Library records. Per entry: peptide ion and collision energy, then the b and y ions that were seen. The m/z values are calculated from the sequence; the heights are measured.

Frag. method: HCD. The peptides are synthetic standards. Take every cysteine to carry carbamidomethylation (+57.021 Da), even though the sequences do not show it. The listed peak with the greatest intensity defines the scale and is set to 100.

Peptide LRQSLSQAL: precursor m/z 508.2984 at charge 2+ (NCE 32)
132.102 50 y1
203.139 46 y2
243.145 2 b4(2+)
270.192 6 b2
299.687 10 b5(2+)
331.198 2 y3
343.203 12 b6(2+)
407.233 7 b7(2+)
442.751 13 b8(2+)
485.283 26 b4
598.367 61 b5
685.399 46 b6
813.458 100 b7
884.495 41 b8
902.505 2 y8

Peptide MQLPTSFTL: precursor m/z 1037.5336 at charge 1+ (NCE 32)
233.150 15 y2
260.106 76 b2
373.190 29 b3
380.218 4 y3
467.250 3 y4
470.243 3 b4
568.298 2 y5
571.291 2 b5
658.323 4 b6
665.350 100 y6
778.435 25 y7
805.391 6 b7
906.439 3 b8

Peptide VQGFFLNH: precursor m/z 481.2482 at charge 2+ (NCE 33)
156.077 100 y1
228.134 39 b2
265.640 2 y4(2+)
270.120 65 y2
285.156 11 b3
339.174 2 y5(2+)
383.204 29 y3
431.714 2 y7(2+)
432.224 1 b4
530.272 32 y4
579.293 2 b5
677.341 9 y5
734.362 50 y6
862.421 4 y7

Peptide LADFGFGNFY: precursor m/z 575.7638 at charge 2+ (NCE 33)
182.081 100 y1
185.128 28 b2
300.155 41 b3
329.150 42 y2
504.245 13 b5
651.314 13 b6
708.335 6 b7
822.378 20 b8
969.446 10 b9

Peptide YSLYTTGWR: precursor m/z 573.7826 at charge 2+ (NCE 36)
175.119 42 y1
251.103 37 b2
418.220 13 y3
519.267 30 y4
620.315 98 y5
783.378 100 y6
896.462 59 y7
983.495 45 y8

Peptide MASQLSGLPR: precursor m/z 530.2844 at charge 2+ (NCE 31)
175.119 3 y1
203.085 34 b2
272.172 24 y2
290.117 9 b3
385.256 4 y3
385.730 2 y7(2+)
418.175 7 b4
429.246 3 y8(2+)
442.277 28 y4
529.309 100 y5
531.260 4 b5
642.393 76 y6
770.452 20 y7
857.484 62 y8
928.521 23 y9

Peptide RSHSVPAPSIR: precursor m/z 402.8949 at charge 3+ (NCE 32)
175.119 14 y1
191.103 19 b3(2+)
234.619 34 b4(2+)
236.648 16 y4(2+)
244.140 3 b2
284.154 6 b5(2+)
288.203 2 y2
320.692 11 y6(2+)
332.680 1 b6(2+)
375.235 9 y3
381.199 28 b3
468.231 44 b4
472.288 92 y4
543.325 23 y5
567.300 33 b5
640.378 100 y6
735.390 1 b7
739.446 1 y7